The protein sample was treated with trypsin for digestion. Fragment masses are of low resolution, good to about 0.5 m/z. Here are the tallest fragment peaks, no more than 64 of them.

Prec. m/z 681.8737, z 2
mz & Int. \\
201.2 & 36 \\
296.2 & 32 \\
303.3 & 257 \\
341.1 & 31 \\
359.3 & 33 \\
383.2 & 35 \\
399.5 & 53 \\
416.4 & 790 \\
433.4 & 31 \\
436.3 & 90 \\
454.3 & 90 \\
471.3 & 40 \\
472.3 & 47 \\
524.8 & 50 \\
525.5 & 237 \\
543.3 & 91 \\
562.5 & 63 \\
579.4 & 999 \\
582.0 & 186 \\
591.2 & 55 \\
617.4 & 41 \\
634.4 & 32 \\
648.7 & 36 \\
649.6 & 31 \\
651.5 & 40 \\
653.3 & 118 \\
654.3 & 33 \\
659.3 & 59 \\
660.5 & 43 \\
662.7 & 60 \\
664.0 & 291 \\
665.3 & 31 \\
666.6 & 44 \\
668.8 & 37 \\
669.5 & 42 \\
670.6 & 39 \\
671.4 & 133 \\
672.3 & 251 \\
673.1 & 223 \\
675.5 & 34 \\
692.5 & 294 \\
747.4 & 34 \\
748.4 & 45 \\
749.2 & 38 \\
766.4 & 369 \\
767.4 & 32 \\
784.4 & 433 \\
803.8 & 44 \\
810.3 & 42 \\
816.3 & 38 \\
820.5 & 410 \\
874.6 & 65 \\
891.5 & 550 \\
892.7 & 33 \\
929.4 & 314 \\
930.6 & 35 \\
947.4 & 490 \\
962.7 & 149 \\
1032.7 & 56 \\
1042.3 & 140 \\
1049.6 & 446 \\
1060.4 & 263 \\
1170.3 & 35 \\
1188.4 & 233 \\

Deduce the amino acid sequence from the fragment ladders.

The 2+ precursor ion, m/z 681.8737, has neutral mass 1361.733 Da.

y series | from C-terminus | start H2O + H+ (19.018):
y2 303.3: +284.3 = a gap, perhaps F + H, or H + M(+15.99), or K/Q + R
y3 416.4: +113.1 = L/I
y4 579.4: +163.0 = Y
y5 692.5: +113.1 = L/I
y6 820.5: +128.0 = K/Q
y7 891.5: +71.0 = A
y8 962.7: +71.2 = A
y9 1049.6: +86.9 = S
Delta (MH+ - last y): 313.1 = an unassigned stretch

In the b series, reading runs from the N-terminus and begins at a proton (1.007):
b2 201.2: +200.2 = a gap, perhaps A + E, or C + P, or L/I + S, or T + V
b(n) 472.3: +271.1 = a gap, perhaps D + R
b(n) 543.3: +71.0 = A
b(n) 671.4: +128.1 = K/Q
b(n) 784.4: +113.0 = L/I
b(n) 947.4: +163.0 = Y
b(n) 1060.4: +113.0 = L/I
From the last b ion to the whole peptide (MH+ - H2O): 284.3 = a gap, perhaps F + H, or H + M(+15.99), or K/Q + R

Given the precursor mass, the b ion at 201.2 and the y ion at 1049.6 break bonds that are 112.9 apart: L/I

From these steps alone: (200.2 Da)LSAA(K/Q)LYL(284.3 Da). Read L as L or I.

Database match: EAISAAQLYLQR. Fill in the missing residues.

Gap 200.2 -> EA (200.080)
Gap 284.3 -> QR (284.160)
Total: 1361.730 Da calculated, 1361.733 Da from the precursor.

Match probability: 0.99
Identified fragments: b2 at 201.2; b3-H2O at 296.2; y2 at 303.3; b4-H2O at 383.2; y3 at 416.4; b5-H2O at 454.3; b5 at 472.3; y9²⁺ or b6-H2O at 525.5; b6 at 543.3; y4 at 579.4; y10²⁺ at 582.0; y11²⁺ at 617.4; b7-H2O at 653.3; b7 at 671.4; y5-NH3 at 675.5; y5 at 692.5; b8-H2O at 766.4; b8 at 784.4; y6 at 820.5; y7-NH3 at 874.6; y7 at 891.5; y7 M+1 at 892.7; b9-H2O at 929.4; b9 at 947.4; y8 at 962.7; y9 at 1049.6; b10 at 1060.4